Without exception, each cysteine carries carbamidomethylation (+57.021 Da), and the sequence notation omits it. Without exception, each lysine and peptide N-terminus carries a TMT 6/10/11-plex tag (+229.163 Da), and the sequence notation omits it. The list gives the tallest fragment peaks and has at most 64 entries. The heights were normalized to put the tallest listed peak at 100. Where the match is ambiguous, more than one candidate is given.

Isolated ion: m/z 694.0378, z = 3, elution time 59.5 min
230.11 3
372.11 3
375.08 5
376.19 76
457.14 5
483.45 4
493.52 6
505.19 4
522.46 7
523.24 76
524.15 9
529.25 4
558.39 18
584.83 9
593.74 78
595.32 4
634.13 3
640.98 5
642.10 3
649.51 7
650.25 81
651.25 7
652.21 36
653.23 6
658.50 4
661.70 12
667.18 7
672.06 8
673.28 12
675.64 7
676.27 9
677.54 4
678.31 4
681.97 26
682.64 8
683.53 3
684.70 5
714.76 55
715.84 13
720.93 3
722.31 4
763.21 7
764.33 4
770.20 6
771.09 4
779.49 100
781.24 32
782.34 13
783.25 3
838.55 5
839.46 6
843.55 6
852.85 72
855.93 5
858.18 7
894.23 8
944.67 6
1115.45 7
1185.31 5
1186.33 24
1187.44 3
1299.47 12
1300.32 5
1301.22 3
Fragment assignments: 376.19 y1, 523.24 y2, 652.21 y3, 781.24 y4, 894.23 y5, 676.27 y9²⁺, 457.14 b2, 673.28 b4, 858.18 b6, 1115.45 b8, 558.39 b8²⁺, 1186.33 b9, 593.74 b9²⁺, 1299.47 b10, 650.25 b10²⁺, 714.76 b11²⁺, 779.49 b12²⁺, 852.85 b13²⁺, 505.19 y2-H2O, 634.13 y3-H2O, 763.21 y4-H2O, 584.83 b9-H2O²⁺, 524.15 y2 M+1, 653.23 y3 M+1, 782.34 y4 M+1, 1187.44 b9 M+1, 1300.32 b10 M+1
First choice: VQSEGQQEALEEFK (prob. 99%)
Theoretical neutral mass: 2079.0890 Da; Mass error: +1.2 ppm; Explained intensity: 78%; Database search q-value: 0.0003; Protein match: Phospholipid-transporting ATPase ABCA3 (ABCA3, Q99758); Measured neutral mass: 2079.092 Da

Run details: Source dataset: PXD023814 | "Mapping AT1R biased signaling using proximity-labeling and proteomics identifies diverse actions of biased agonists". Sample: Homo sapiens. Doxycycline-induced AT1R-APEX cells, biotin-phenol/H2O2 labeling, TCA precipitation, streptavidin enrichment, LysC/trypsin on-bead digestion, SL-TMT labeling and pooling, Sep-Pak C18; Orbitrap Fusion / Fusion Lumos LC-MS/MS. Digestion: trypsin. MS/MS fragmentation: CID. MS2 resolution: low (0.5 m/z tolerance).